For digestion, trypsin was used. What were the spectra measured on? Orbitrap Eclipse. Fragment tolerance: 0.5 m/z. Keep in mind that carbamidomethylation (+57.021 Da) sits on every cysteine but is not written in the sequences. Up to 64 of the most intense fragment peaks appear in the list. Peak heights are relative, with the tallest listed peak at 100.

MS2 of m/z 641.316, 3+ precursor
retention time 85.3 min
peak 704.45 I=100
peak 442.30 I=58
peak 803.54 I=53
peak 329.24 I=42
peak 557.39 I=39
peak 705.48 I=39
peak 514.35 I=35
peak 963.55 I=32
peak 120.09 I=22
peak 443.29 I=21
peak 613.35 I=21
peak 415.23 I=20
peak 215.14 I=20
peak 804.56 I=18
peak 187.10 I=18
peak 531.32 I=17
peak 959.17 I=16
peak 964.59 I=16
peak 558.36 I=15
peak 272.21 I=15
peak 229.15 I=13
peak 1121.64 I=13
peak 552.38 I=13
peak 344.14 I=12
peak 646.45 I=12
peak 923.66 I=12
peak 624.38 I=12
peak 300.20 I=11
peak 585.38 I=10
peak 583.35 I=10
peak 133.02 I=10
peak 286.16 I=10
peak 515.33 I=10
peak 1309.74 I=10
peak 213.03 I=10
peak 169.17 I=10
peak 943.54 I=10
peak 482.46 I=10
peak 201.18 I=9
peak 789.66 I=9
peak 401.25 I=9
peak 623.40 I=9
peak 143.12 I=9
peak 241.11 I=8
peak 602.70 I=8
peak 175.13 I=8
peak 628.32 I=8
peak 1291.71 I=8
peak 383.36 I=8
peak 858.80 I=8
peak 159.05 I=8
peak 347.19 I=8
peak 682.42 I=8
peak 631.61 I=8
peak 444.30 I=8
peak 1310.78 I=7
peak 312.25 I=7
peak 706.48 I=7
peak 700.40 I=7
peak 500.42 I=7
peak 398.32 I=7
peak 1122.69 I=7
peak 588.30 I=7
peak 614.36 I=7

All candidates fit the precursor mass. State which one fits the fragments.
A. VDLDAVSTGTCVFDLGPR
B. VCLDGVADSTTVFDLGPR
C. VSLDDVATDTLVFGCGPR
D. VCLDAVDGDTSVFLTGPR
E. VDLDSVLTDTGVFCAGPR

A.

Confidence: 99%
What each peak is:
* 120.09 = imm(F)
* 175.13 = y1
* 187.10 = a2
* 215.14 = b2
* 272.21 = y2
* 300.20 = a3
* 312.25 = y3-17
* 329.24 = y3
* 442.30 = y4
* 482.46 = y8^2
* 514.35 = b5
* 515.33 = b5 isotope
* 552.38 = y10-18^2
* 557.39 = y5
* 558.36 = y5 isotope
* 585.38 = a6
* 613.35 = b6
* 614.36 = b6 isotope
* 646.45 = y12-18^2
* 682.42 = b7-18
* 700.40 = b7
* 704.45 = y6
* 705.48 = y6 isotope
* 803.54 = y7
* 804.56 = y7 isotope
* 963.55 = y8
* 964.59 = y8 isotope
* 1121.64 = y10
* 1122.69 = y10 isotope
* 1291.71 = y12-18
* 1309.74 = y12
* 1310.78 = y12 isotope